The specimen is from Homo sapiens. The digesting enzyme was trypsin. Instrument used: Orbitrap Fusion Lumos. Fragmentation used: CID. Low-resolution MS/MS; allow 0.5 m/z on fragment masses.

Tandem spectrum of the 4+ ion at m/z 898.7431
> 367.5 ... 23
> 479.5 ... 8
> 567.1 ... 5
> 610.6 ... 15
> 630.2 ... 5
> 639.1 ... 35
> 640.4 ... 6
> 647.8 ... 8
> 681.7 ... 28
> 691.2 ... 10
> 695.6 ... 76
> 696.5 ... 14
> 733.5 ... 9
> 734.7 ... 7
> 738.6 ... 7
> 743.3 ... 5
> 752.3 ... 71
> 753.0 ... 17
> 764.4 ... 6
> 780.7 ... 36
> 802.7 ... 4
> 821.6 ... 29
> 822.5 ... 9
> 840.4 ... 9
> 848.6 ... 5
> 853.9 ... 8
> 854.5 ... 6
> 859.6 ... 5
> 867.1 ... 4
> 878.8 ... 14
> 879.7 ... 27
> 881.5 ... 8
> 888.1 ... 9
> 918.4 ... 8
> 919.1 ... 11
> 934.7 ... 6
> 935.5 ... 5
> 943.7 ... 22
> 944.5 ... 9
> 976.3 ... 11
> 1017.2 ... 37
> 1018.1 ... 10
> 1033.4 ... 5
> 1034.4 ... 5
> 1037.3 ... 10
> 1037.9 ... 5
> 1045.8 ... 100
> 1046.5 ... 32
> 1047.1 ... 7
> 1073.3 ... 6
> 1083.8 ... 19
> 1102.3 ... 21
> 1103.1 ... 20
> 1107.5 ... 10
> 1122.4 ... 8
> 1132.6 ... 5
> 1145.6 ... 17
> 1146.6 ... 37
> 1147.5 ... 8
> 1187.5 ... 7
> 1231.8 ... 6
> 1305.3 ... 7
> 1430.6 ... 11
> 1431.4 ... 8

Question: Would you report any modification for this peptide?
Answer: Affirmative: a TMT 6/10/11-plex tag on the N-terminus, a TMT 6/10/11-plex tag on K2, a TMT 6/10/11-plex tag on K23 and a TMT 6/10/11-plex tag on K24.

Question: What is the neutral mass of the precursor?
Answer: The m/z less the proton mass (1.00728), all multiplied by 4, is 3590.943 Da.

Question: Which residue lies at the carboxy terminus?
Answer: Lysine, written K.

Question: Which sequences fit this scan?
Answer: [+229.1629]-DK[+229.1629]PSVFSGLLGFEDNFSSMNLDK[+229.1629]K[+229.1629], confident

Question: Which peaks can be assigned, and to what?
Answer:
367.5 → y2++
567.1 → b6++
610.6 → b7++
639.1 → b8++
691.2 → y8++
695.6 → b9++
733.5 → y2
752.3 → b10++
764.4 → y9++
780.7 → b11++
821.6 → y10++
848.6 → y3
853.9 → b12++
918.4 → b13++
934.7 → y12-H2O++
943.7 → y12++ or y4-H2O
976.3 → b14++
1017.2 → y13++
1045.8 → y14++
1102.3 → y15++
1132.6 → b6
1430.6 → b22++

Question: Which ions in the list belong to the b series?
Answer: b6, b7, b8, b9, b10, b11, b12, b13, b14 and b22.

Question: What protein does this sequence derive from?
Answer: Inositol polyphosphate 5-phosphatase OCRL (OCRL, Q01968), residues 140 to 163.

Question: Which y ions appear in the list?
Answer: y2, y3, y8, y9, y10, y13, y14 and y15.